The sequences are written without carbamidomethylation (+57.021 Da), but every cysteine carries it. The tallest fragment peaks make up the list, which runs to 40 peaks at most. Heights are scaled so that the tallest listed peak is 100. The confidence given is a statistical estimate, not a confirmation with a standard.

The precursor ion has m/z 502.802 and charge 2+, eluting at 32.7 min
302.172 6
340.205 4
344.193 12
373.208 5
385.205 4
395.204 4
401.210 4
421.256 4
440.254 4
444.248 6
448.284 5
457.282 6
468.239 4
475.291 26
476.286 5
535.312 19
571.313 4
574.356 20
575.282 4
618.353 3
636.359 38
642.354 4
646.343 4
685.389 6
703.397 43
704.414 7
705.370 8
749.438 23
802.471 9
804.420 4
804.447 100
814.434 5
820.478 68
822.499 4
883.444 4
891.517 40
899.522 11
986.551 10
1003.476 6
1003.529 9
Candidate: IAAITSLSTK (99%)
Explained intensity: 39% | Cleavages seen: 6 of 9 | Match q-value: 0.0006 | Protein match: Elongation factor Ts (tsf, A0A3M7L7Q4) | Measured neutral mass: 1003.589 Da
Annotated peaks:
m/z 302.172: internal ITS
m/z 373.208: internal AITS
m/z 448.284: y4
m/z 535.312: y5
m/z 618.353: y6-H2O
m/z 636.359: y6
m/z 749.438: y7
m/z 802.471: y8-H2O
m/z 820.478: y8
m/z 891.517: y9

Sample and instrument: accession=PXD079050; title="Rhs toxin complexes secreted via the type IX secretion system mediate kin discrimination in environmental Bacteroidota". The material is from Chryseobacterium nematophagum. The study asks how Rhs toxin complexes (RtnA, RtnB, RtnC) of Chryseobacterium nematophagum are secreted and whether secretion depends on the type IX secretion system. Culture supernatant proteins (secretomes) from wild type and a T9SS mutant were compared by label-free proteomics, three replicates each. Peptides were produced with trypsin as the protease. Recorded on timsTOF HT.